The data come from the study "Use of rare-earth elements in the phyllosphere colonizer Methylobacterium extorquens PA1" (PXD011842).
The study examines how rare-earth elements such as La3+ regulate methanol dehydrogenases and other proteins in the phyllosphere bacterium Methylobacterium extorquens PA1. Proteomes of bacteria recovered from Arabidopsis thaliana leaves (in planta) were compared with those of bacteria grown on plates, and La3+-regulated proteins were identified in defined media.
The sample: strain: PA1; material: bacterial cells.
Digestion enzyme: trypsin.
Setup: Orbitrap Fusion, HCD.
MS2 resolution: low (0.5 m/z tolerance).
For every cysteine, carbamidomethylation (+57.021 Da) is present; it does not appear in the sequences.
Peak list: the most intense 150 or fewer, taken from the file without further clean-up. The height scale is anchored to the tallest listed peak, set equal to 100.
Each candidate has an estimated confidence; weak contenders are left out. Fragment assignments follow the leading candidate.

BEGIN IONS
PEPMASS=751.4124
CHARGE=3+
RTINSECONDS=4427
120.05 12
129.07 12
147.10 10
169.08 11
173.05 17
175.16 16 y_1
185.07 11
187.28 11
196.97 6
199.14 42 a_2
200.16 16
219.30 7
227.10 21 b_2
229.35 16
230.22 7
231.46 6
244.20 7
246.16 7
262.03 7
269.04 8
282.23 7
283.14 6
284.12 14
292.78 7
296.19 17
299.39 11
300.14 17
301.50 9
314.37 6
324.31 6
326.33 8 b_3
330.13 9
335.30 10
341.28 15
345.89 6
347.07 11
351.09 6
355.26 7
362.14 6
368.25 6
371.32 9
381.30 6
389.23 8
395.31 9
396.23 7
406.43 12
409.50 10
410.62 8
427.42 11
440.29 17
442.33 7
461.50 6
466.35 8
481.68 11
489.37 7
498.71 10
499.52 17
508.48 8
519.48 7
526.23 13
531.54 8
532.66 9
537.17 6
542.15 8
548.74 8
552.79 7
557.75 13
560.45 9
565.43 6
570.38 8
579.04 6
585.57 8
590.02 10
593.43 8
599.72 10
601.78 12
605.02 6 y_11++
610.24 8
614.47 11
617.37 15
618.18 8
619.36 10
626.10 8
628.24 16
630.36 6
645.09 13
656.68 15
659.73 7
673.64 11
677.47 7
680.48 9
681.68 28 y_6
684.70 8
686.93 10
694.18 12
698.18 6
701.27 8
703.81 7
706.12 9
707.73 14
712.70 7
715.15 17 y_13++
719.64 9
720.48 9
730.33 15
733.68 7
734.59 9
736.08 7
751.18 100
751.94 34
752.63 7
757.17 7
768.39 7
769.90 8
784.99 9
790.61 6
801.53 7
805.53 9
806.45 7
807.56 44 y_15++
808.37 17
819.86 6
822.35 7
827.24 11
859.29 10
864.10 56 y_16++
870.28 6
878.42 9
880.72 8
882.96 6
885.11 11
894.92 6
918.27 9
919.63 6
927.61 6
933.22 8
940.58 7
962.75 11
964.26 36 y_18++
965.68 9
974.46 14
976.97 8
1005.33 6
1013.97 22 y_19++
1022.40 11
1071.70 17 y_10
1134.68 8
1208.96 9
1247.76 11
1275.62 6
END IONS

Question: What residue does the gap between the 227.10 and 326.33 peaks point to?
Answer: The peaks are 99.23 apart, matching valine (V) with residue mass 99.07.

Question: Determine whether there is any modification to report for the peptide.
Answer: No, there is none to report.

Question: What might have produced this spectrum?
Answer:
#1 LLVSLIGQGYHGTTMPPAIQR, very high

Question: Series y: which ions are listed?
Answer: y1, y6, y10, y11, y13, y15, y16, y18 and y19.